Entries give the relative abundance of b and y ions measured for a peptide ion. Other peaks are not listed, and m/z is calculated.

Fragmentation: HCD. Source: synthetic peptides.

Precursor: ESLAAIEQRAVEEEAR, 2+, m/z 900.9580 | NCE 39
246.156;1000 (y2)
175.119;697 (y1)
803.389;306 (y7)
217.082;292 (b2)
544.278;290 (y9²⁺)
504.241;274 (y4)
330.166;267 (b3)
375.199;229 (y3)
401.203;182 (b4)
836.437;141 (y15²⁺)
472.240;136 (b5)
732.352;126 (y6)
1555.760;116 (b14)
633.284;112 (y5)
1297.675;93 (b12)
998.527;81 (b9)
1426.717;79 (b13)
585.324;44 (b6)
480.249;37 (y8²⁺)
700.860;37 (y12²⁺)
1069.564;34 (b10)
665.341;33 (y11²⁺)
608.799;32 (y10²⁺)
1168.632;31 (b11)
736.379;28 (y13²⁺)
1626.797;26 (b15)
1087.549;22 (y9)
792.921;15 (y14²⁺)

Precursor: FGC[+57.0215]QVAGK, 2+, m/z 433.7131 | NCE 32
719.350;1000 (y7)
275.171;492 (y3)
204.134;378 (y2)
662.329;321 (y6)
374.240;279 (y4)
147.113;246 (y1)
205.097;245 (b2)
502.298;129 (y5)
365.128;108 (b3)
331.668;71 (y6²⁺)
493.186;59 (b4)

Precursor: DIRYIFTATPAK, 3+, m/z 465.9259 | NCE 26
661.367;1000 (b5)
588.335;770 (y6)
315.203;636 (y3)
487.287;478 (y5)
147.113;451 (y1)
416.250;409 (y4)
548.283;399 (b4)
808.435;356 (b6)
735.404;330 (y7)
229.118;214 (b2)
455.245;145 (b7²⁺)
584.330;128 (y10²⁺)
368.205;121 (y7²⁺)
218.150;111 (y2)
294.671;99 (y6²⁺)
385.219;72 (b3)
331.187;46 (b5²⁺)

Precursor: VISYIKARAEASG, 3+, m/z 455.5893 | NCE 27
576.804;1000 (y11²⁺)
633.346;374 (y12²⁺)
213.160;114 (b2)
789.421;102 (y8)
661.326;82 (y7)
451.756;77 (y9²⁺)
163.071;62 (y2)
533.288;56 (y10²⁺)
902.505;45 (y9)
601.848;39 (b11²⁺)
395.214;29 (y8²⁺)
645.364;21 (b12²⁺)
566.330;18 (b10²⁺)
590.289;16 (y6)
300.192;12 (b3)
234.108;7 (y3)
463.255;6 (b4)
1065.569;5 (y10)
434.188;3 (y5)

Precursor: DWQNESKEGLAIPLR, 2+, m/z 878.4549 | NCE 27
385.256;1000 (y3)
820.941;835 (y14²⁺)
1083.652;429 (y10)
868.525;341 (y8)
727.902;336 (y13²⁺)
739.482;317 (y7)
1326.738;233 (y12)
1371.654;229 (b12)
498.340;218 (y4)
569.377;212 (y5)
663.872;182 (y12²⁺)
996.620;175 (y9)
673.258;174 (b5)
1017.427;167 (b8)
302.114;140 (b2)
1212.695;126 (y11)
430.172;118 (b3)
175.119;112 (y1)
1258.570;81 (b11)
1187.533;75 (b10)
544.215;71 (b4)
760.290;63 (b6)
682.461;57 (y6)
888.385;26 (b7)
1454.796;25 (y13)

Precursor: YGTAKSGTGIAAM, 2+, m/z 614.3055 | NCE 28
221.092;1000 (b2)
221.095;1000 (y2)
150.058;906 (y1)
504.261;587 (b11²⁺)
504.263;587 (y11²⁺)
1007.516;573 (b11)
1007.519;573 (y11)
936.479;484 (b10)
468.743;424 (b10²⁺)
823.394;367 (b9)
292.133;200 (y3)
1078.553;190 (b12)
521.272;120 (b5)
322.140;107 (b3)
539.780;84 (b12²⁺)
412.201;72 (b9²⁺)
835.434;65 (y9)
906.471;62 (y10)
393.177;60 (b4)
766.373;54 (b8)
608.304;50 (b6)
1064.541;48 (y12)
665.325;20 (b7)
707.339;17 (y8)
563.286;15 (y6)
462.238;12 (y5)
405.217;12 (y4)

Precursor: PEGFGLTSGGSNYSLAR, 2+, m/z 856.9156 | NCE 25
1112.533;1000 (y11)
1011.485;695 (y10)
601.298;517 (b6)
924.453;514 (y9)
1282.639;464 (y13)
227.103;300 (b2)
431.193;296 (b4)
743.868;289 (y15²⁺)
284.124;282 (b3)
1486.729;235 (y15)
867.432;197 (y8)
702.346;195 (b7)
1225.617;164 (y12)
446.272;134 (y4)
175.119;127 (y1)
789.378;125 (b8)
808.389;114 (y16²⁺)
810.410;107 (y7)
488.214;104 (b5)
246.156;92 (y2)
1429.707;84 (y14)
723.378;73 (y6)
359.240;53 (y3)
609.336;51 (y5)
715.357;46 (y14²⁺)
846.399;44 (b9)
1267.559;33 (b13)
903.421;28 (b10)
1538.712;24 (b16)
1467.675;23 (b15)
1104.496;22 (b12)
1354.591;20 (b14)
1615.771;19 (y16)
990.453;17 (b11)
641.823;15 (y13²⁺)
506.246;13 (y10²⁺)
613.312;13 (y12²⁺)

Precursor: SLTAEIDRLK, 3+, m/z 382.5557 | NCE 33
773.452;1000 (y6)
644.409;773 (y5)
531.325;513 (y4)
416.298;294 (y3)
844.489;288 (y7)
201.123;243 (b2)
422.748;210 (y7²⁺)
473.272;169 (y8²⁺)
147.113;132 (y1)
387.229;131 (y6²⁺)
322.708;88 (y5²⁺)
260.197;56 (y2)
208.653;27 (y3²⁺)
945.536;22 (y8)
302.171;15 (b3)

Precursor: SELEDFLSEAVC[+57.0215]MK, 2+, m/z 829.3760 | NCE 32
217.082;1000 (b2)
824.364;942 (y7)
438.184;714 (y3)
1199.543;489 (y10)
937.448;482 (y8)
1084.517;298 (y9)
608.289;284 (y5)
330.166;281 (b3)
1328.586;243 (y11)
537.252;242 (y4)
737.332;188 (y6)
278.153;132 (y2)
574.235;130 (b5)
459.209;99 (b4)
1441.670;98 (y12)
147.113;90 (y1)
721.304;69 (b6)
834.388;34 (b7)
1121.500;12 (b10)

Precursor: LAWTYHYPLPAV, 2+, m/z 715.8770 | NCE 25
286.176;1000 (y3)
1145.578;593 (b9)
935.441;141 (b7)
621.819;109 (b10²⁺)
657.338;65 (b11²⁺)
1060.546;64 (y9)
185.128;64 (b2)
573.293;54 (b9²⁺)
623.816;46 (y10²⁺)
772.378;45 (b6)
1246.625;45 (y10)
1032.494;43 (b8)
959.499;41 (y8)
496.313;30 (y5)
1313.668;29 (b11)
516.751;26 (b8²⁺)
371.208;25 (b3)
189.123;24 (y2)
472.255;22 (b4)
659.376;19 (y6)
118.086;19 (y1)
399.260;18 (y4)
796.435;14 (y7)
1317.663;13 (y11)
468.224;11 (b7²⁺)
635.319;7 (b5)
480.253;2 (y8²⁺)

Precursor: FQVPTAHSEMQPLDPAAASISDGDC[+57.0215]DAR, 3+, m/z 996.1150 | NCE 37
276.134;1000 (b2)
246.156;896 (y2)
693.262;850 (y6)
895.321;639 (y8)
521.214;491 (y4)
1405.601;463 (y14)
1095.437;419 (y10)
1166.474;401 (y11)
175.119;308 (y1)
1406.613;282 (b27²⁺)
1256.573;272 (b11)
1237.511;215 (y12)
1008.405;186 (y9)
375.203;167 (b3)
808.289;153 (y7)
781.399;130 (b7)
997.474;129 (b9)
1581.737;120 (b14)
1308.548;86 (y13)
1128.514;79 (b10)
868.431;71 (b8)
644.340;69 (b6)
1633.712;54 (y16)
875.417;44 (b16²⁺)

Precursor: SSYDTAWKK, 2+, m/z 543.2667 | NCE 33
748.399;1000 (y6)
911.462;736 (y7)
633.372;531 (y5)
175.071;473 (b2)
275.208;439 (y2)
456.235;326 (y7²⁺)
499.751;300 (y8²⁺)
461.287;254 (y3)
147.113;229 (y1)
532.324;198 (y4)
998.494;94 (y8)
453.162;72 (b4)
374.703;32 (y6²⁺)
317.190;30 (y5²⁺)
554.209;25 (b5)
625.246;24 (b6)
338.135;20 (b3)